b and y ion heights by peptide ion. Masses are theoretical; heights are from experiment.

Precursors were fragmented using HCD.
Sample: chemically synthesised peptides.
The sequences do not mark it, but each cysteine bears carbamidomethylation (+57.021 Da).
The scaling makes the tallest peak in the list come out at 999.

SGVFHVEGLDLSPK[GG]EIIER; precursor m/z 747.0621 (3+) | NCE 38
145.061 20 b2
175.119 250 y1
244.129 70 b3
304.162 100 y2
417.246 150 y3
451.259 40 y6^2
499.785 999 y7^2
521.254 40 b10^2
528.257 350 b5
530.330 250 y4
543.301 50 y8^2
627.325 340 b6
659.372 519 y5
756.367 190 b7
813.389 170 b8
901.510 340 y6
926.473 120 b9
998.563 849 y7
1041.500 500 b10
1085.595 230 y8
1154.584 80 b11
1198.679 40 y9
1241.616 50 b12
1313.706 20 y10
1612.854 20 y13

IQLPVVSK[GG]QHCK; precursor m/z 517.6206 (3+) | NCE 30
147.113 60 y1
242.150 509 b2
307.143 80 y2
355.234 60 b3
444.202 50 y3
451.219 30 y6^2
500.753 110 y7^2
550.287 40 y8^2
572.261 20 y4
598.814 999 y9^2
655.356 529 y10^2
719.385 80 y11^2
814.399 50 y5
901.431 180 y6
1000.499 160 y7
1099.568 40 y8
1196.620 60 y9

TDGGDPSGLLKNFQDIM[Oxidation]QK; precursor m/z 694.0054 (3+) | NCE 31
147.113 46 y1
217.082 546 b2
274.103 81 b3
275.171 70 y2
331.125 35 b4
422.207 139 y3
446.152 186 b5
535.291 128 y4
584.295 81 y9^2
640.837 46 y10^2
650.318 105 y5
725.890 93 y12^2
769.406 139 y13^2
778.376 70 y6
817.932 999 y14^2
875.446 70 y15^2
903.956 93 y16^2
925.445 116 y7
932.467 488 y17^2
989.981 139 y18^2
1039.488 151 y8
1167.583 93 y9
1280.667 46 y10

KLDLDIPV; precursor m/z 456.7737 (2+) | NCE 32
215.139 999 y2
242.186 20 b2
357.213 60 b3
470.297 90 b4
585.324 290 b5
698.408 300 b6

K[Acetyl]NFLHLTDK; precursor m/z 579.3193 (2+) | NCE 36
147.113 649 y1
262.140 509 y2
285.156 999 b2
307.169 20 y5^2
341.687 50 b5^2
363.187 739 y3
432.224 749 b3
437.245 40 y7^2
476.271 629 y4
494.267 50 y8^2
506.267 10 b8^2
545.308 100 b4
613.330 819 y5
682.367 370 b5
726.414 500 y6
795.451 140 b6
873.483 739 y7
896.499 20 b7
987.526 390 y8
1011.526 110 b8

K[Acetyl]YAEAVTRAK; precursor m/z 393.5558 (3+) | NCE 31
147.113 40 y1
218.150 30 y2
238.153 40 y4^2
287.687 60 y5^2
323.206 90 y6^2
334.176 210 b2
374.251 90 y3
387.727 60 y7^2
405.213 260 b3
423.246 130 y8^2
475.299 999 y4
481.259 10 b8^2
504.777 70 y9^2
534.256 130 b4
574.367 440 y5
605.293 50 b5
645.404 579 y6
774.447 280 y7
845.484 140 y8

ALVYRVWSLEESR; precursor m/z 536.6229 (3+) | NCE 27
185.128 160 b2
262.151 40 y2
284.197 20 b3
391.194 30 y3
520.236 70 y4
581.304 30 y9^2
633.320 40 y5
662.836 390 y10^2
702.430 20 b6
712.370 999 y11^2
720.352 60 y6
768.912 40 y12^2
975.541 10 b8

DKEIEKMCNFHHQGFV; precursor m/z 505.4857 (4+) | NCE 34
118.086 999 y1
187.090 10 b3^2
244.129 320 b2
265.155 180 y2
373.172 300 b3
437.721 20 b7^2
450.235 20 y4
468.882 10 y11^3
486.256 100 b4
517.736 10 b8^2
523.903 190 b12^3
566.589 170 b13^3
574.757 20 b9^2
585.596 629 b14^3
587.294 80 y5
615.298 50 b5
634.619 40 b15^3
638.771 20 y10^2
702.819 130 y11^2
716.821 170 b11^2
724.353 20 y6
785.350 90 b12^2
877.891 80 b14^2

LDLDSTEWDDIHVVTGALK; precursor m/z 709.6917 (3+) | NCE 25
147.113 40 y1
229.118 759 b2
260.197 10 y2
342.202 130 b3
388.255 40 y4
412.753 50 y8^2
457.229 210 b4
469.295 140 y9^2
489.303 90 y5
526.809 50 y10^2
544.261 80 b5
584.322 90 y11^2
588.372 120 y6
677.362 380 y12^2
687.440 80 y7
741.883 350 y13^2
774.352 20 b7
792.407 460 y14^2
824.499 160 y8
835.923 889 y15^2
893.436 999 y16^2
937.583 20 y9
949.978 869 y17^2
1007.492 420 y18^2
1052.610 50 y10
1167.637 70 y11
1190.485 20 b10
1353.716 50 y12

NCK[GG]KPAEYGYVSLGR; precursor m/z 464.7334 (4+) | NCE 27
175.119 40 y1
216.632 40 y4^2
232.140 200 y2
266.166 30 y5^2
275.081 80 b2
345.224 190 y3
432.257 999 y4
471.727 20 b7^2
517.219 20 b3
531.325 150 y5
553.258 30 b8^2
581.769 180 b9^2
645.314 20 b4
663.301 240 b10^2
694.388 10 y6
712.835 30 b11^2
813.404 10 b6
942.446 10 b7
1162.531 20 b9